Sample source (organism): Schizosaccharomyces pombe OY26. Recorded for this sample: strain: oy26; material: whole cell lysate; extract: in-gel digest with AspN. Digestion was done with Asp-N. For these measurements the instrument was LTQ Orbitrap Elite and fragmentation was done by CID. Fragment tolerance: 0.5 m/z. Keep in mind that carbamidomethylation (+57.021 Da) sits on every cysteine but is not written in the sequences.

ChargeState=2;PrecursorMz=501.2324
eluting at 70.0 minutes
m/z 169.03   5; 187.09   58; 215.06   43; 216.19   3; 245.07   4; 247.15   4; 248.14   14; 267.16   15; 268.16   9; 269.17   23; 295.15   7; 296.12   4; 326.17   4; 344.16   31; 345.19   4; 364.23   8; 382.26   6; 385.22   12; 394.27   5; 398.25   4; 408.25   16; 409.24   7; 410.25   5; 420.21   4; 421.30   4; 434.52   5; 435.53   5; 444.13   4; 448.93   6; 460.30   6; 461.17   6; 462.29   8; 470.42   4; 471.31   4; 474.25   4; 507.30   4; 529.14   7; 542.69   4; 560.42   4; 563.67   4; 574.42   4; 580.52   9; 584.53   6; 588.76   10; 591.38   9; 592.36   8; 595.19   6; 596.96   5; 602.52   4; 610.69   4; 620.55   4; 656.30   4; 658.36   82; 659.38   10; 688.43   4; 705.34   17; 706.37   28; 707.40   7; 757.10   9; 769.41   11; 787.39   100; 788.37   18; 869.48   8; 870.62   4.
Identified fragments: 269.17 y2 +HI, 398.25 y3 +E, 248.14 y4^2 +P, 658.36 y5 +Y, 787.39 y6 +E, 215.06 b2 +DV, 344.16 b3 +E, 507.30 b4 +Y, 769.41 y6-H2O, 385.22 y6-H2O^2, 326.17 b3-H2O, 187.09 a2, 705.34 a6, 659.38 y5 iso1, 788.37 y6 iso1
Shortlist:
  DVEYPEHI - 99%
Formula: C45H64N10O16
Precursor error: +0.1 ppm
Explained intensity: 58%
Protein: Uncharacterized ABC transporter ATP-binding protein C16H5.08c (SPBC16H5.08c, O42943)
Location: 125-132
Observed mass: 1000.450 Da
Order taken from the database: D1-V2, H7-I8